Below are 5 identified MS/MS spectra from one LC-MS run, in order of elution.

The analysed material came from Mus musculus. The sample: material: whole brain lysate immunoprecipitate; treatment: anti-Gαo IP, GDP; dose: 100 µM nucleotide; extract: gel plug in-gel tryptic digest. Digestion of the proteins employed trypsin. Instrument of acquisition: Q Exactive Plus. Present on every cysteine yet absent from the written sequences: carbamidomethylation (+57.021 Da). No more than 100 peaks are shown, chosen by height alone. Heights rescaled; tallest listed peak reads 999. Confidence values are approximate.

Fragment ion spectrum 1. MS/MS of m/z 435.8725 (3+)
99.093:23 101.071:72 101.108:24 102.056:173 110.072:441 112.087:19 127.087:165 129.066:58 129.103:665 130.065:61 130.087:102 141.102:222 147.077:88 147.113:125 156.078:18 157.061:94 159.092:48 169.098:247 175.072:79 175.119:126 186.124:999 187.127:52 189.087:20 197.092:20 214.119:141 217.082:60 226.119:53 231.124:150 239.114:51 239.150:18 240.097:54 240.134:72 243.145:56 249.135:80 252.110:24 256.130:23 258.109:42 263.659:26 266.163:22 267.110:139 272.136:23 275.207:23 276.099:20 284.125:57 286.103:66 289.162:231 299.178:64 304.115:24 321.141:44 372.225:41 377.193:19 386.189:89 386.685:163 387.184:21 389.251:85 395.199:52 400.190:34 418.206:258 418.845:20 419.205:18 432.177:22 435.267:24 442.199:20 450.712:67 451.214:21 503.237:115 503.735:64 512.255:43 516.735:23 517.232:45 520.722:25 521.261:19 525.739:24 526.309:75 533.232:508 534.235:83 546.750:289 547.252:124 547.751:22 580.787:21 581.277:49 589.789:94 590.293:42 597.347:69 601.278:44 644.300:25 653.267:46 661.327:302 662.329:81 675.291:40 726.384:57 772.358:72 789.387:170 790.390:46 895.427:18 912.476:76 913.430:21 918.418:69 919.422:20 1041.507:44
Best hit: NVSSEQKDENR (confidence 99%)
Modified residues: none; Theoretical neutral mass: 1304.5957 Da; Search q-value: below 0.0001; Species: Mus musculus
Interpreted peaks: 186.124 = a2; 533.232 = y4; 661.327 = y5; 546.750 = y9²⁺; 418.206 = y3; 289.162 = y2; 102.056 = immonium E; 789.387 = y6; 386.685 = y6-NH3²⁺; 214.119 = b2; 175.119 = y1; 547.252 = y9²⁺ isotope; 503.237 = y8²⁺; 157.061 = int SS-H2O; 386.189 = y6-H2O²⁺; 147.077 = int SS-CO; 534.235 = y4 isotope; 662.329 = y5 isotope; 175.072 = int SS; 101.071 = immonium Q; 772.358 = y6-NH3; 450.712 = y7-H2O²⁺; 286.103 = int SSE-H2O; 503.735 = y8²⁺ isotope; 217.082 = int SE; 284.125 = b3-NH3; 240.097 = int EQ-H2O; 187.127 = a2 isotope; 395.199 = y6²⁺; 790.390 = y6 isotope; 517.232 = b5; 258.109 = int EQ; 400.190 = y3-H2O; 644.300 = y5-NH3; 101.108 = immonium K; 304.115 = int SSE; 272.136 = y2-NH3; 547.751 = y9²⁺ 2nd isotope; 451.214 = y7-H2O²⁺ isotope; 387.184 = y6-NH3²⁺ isotope; 197.092 = b2-NH3; 189.087 = int SE-CO; 112.087 = immonium R-NH3; 419.205 = y3 isotope
Likely also present: KHEWEAHNKK, charge 3, m/z 436.23; its peaks: 147.113 = y1; 266.163 = b2; 275.207 = y2; 389.251 = y3; 526.309 = y4; 597.347 = y5; 912.476 = y7; 918.418 = b7; 1041.507 = y8

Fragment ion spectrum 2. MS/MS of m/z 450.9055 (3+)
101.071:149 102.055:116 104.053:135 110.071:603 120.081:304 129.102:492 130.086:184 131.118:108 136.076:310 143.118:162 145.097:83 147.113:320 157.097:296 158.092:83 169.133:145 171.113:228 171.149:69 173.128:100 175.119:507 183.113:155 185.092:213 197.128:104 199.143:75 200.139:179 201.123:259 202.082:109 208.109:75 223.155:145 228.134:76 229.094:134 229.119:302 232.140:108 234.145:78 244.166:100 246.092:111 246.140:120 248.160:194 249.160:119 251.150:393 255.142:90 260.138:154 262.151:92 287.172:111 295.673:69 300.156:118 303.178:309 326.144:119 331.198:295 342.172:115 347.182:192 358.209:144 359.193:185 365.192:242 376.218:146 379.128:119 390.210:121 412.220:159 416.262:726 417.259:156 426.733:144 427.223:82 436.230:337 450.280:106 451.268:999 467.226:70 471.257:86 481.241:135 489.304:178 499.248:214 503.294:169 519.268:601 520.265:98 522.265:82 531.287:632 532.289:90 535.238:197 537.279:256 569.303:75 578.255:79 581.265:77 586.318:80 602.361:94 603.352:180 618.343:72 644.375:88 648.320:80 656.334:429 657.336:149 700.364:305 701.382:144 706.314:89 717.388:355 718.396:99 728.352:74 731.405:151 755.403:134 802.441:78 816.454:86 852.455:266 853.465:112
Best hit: SPSGGLPVSTHPSK (confidence 99%)
Modified residues: none; Theoretical neutral mass: 1349.6939 Da; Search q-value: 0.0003; Species: Mus musculus
Interpreted peaks: 531.287 = y11-H2O²⁺; 110.071 = immonium H; 129.102 = y1-H2O; 656.334 = y6; 147.113 = y1; 157.097 = a2; 331.198 = y3; 852.455 = y8; 499.248 = b6; 185.092 = b2; 130.086 = y1-NH3; 412.220 = int PSGGL; 657.336 = y6 isotope; 426.733 = y8²⁺; 481.241 = b6-H2O; 755.403 = y7; 326.144 = int STH; 853.465 = y8 isotope; 202.082 = int SGG; 471.257 = a6; 522.265 = int PVSTH; 234.145 = y2; 228.134 = int GGL; 569.303 = y5

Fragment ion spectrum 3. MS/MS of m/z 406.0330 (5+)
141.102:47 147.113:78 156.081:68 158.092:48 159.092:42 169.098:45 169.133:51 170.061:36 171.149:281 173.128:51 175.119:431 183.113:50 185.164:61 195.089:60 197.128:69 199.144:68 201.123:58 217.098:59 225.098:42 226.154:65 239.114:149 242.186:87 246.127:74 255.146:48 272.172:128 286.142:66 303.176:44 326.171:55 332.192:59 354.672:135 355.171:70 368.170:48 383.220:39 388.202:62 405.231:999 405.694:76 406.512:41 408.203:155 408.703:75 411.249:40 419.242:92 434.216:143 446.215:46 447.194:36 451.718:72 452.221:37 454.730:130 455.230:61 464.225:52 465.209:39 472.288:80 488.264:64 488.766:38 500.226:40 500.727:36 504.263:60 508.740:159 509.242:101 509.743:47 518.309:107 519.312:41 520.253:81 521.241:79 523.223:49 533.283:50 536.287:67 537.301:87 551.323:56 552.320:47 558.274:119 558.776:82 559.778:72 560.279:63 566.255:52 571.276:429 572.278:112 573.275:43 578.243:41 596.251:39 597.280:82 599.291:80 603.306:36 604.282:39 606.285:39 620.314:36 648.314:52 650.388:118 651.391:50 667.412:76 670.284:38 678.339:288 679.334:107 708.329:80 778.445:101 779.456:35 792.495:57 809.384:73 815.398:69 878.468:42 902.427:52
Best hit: IKPKPVEVQVVTHHMQR (confidence 99%)
Modified residues: none; Theoretical neutral mass: 2025.1306 Da; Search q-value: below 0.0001; Species: Mus musculus
Interpreted peaks: 175.119 = y1; 571.276 = y4; 434.216 = y3; 354.672 = y5²⁺; 454.730 = y7²⁺; 650.388 = int PKPVEV; 572.278 = y4 isotope; 242.186 = b2; 708.329 = y5; 809.384 = y6; 355.171 = y5²⁺ isotope; 286.142 = y4²⁺; 455.230 = y7²⁺ isotope; 504.263 = y8²⁺; 792.495 = b7; 326.171 = int PVE; 651.391 = int PKPVEV isotope; 158.092 = y1-NH3; 446.215 = y7-NH3²⁺; 303.176 = y2
Likely also present: VVNSHCVFPR, charge 3, m/z 405.54; its peaks: 199.144 = b2; 272.172 = y2; 419.242 = y3; 518.309 = y4; 678.339 = y5; 815.398 = y6; 902.427 = y7

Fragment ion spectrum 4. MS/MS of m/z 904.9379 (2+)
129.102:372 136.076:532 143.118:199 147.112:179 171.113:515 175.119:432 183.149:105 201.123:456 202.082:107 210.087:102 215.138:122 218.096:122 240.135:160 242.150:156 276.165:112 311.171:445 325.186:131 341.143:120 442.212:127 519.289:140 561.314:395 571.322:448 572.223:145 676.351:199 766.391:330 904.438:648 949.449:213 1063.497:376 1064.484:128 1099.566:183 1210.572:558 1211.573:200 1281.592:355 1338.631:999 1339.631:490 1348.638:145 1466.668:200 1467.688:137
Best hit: AVATQGAFNSWDWVTR (confidence 99%)
Modified residues: none; Theoretical neutral mass: 1807.8642 Da; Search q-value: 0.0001; Species: Mus musculus
Interpreted peaks: 1338.631 = y11; 1210.572 = y9; 171.113 = b2; 1339.631 = y11 isotope; 201.123 = int VT; 175.119 = y1; 561.314 = y4; 1063.497 = y8; 1281.592 = y10; 949.449 = y7; 1211.573 = y9 isotope; 1466.668 = y12; 676.351 = y5; 143.118 = a2; 242.150 = b3; 325.186 = b4-H2O; 276.165 = y2; 202.082 = int NS

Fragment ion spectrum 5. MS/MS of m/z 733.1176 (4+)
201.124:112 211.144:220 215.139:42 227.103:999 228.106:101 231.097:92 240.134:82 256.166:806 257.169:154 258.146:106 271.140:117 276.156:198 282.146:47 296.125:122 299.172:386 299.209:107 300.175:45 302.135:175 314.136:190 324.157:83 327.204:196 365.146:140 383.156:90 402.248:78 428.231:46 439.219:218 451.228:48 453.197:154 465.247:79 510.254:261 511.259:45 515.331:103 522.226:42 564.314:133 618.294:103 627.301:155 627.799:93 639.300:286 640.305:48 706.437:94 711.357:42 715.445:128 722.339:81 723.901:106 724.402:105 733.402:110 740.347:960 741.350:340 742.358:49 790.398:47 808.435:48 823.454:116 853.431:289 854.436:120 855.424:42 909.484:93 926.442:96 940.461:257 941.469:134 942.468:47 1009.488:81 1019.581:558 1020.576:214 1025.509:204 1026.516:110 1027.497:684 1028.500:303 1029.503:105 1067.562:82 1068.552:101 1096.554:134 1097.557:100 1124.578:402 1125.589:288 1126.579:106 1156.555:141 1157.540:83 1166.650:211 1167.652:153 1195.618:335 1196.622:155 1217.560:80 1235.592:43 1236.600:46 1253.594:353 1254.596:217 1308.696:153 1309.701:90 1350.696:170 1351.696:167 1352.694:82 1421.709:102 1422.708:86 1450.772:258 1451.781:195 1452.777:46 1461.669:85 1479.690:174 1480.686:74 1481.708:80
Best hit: AALAGGTTMIIDHVVPEPESSLTEAYEK (confidence 99%)
Modified residues: none; Theoretical neutral mass: 2928.4427 Da; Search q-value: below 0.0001; Species: Mus musculus
Interpreted peaks: 227.103 = int PE; 740.347 = y6; 256.166 = b3; 1027.497 = y9; 299.172 = int LAGG; 1253.594 = y11; 741.350 = y6 isotope; 1028.500 = y9 isotope; 853.431 = y7; 639.300 = y5; 510.254 = y4; 1450.772 = b15; 940.461 = y8; 439.219 = y3; 1254.596 = y11 isotope; 276.156 = y2; 327.204 = b4; 1451.781 = b15 isotope; 314.136 = int PES; 302.135 = int TEA; 1479.690 = y13; 627.301 = y11²⁺; 257.169 = b3 isotope; 453.197 = int PEPE; 941.469 = y8 isotope; 296.125 = int PES-H2O; 854.436 = y7 isotope; 201.124 = int SL; 299.209 = a4; 258.146 = y2-H2O; 1029.503 = y9 2nd isotope; 618.294 = y11-H2O²⁺; 228.106 = int PE isotope; 627.799 = y11²⁺ isotope; 231.097 = int TE; 1461.669 = y13-H2O; 324.157 = int PEP; 722.339 = y6-H2O; 1009.488 = y9-H2O; 465.247 = int IDHV; 1480.686 = y13 isotope; 742.358 = y6 2nd isotope; 451.228 = int DHVV; 640.305 = y5 isotope; 942.468 = y8 2nd isotope; 1236.600 = y22-NH3²⁺; 1452.777 = b15 2nd isotope; 300.175 = int LAGG isotope; 511.259 = y4 isotope; 1235.592 = y11-H2O; 215.139 = int LT